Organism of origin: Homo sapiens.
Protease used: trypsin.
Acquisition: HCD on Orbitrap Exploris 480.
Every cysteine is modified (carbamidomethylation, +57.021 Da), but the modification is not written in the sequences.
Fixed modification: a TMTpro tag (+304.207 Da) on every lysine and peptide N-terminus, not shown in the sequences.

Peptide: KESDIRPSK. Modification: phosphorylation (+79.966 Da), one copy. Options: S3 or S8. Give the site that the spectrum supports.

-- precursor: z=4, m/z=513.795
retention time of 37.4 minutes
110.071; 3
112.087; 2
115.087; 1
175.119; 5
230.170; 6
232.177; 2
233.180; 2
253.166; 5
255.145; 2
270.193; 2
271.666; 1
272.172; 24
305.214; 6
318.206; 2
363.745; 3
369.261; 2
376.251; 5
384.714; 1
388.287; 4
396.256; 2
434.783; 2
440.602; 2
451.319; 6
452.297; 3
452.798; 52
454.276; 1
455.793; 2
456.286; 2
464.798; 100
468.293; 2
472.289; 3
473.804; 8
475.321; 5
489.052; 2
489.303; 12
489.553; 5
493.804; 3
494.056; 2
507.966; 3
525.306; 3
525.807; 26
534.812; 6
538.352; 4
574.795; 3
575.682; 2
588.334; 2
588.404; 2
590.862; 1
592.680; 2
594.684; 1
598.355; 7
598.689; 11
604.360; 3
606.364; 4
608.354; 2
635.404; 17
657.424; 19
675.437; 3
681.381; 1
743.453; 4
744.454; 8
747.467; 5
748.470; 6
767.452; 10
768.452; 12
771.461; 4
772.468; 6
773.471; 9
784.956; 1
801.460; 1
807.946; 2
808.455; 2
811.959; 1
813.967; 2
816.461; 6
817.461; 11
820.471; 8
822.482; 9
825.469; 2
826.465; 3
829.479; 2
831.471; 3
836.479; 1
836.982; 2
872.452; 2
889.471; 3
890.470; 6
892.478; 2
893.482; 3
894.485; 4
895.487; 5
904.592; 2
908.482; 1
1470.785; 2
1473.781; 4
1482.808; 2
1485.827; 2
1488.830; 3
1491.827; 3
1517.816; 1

Site assignment: S3 (KES[+79.9663]DIRPSK). Take y5^2+ at 452.798, y2 at 538.352 and y3 at 635.404: this evidence fits S3 and not S8.

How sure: 90%
Interpreted peaks:
451.319: y1
538.352: y2
635.404: y3
318.206: y3^2+
396.256: y4^2+
904.592: y5
452.798: y5^2+
369.261: b1^2+
574.795: b4^2+
468.293: b3-98^2+
525.807: b4-98^2+
489.303: precursor-98^4+
454.276: internal IRPS
112.087: imm(R-17)
305.214: whole tag
489.553: precursor-98^4+ M+1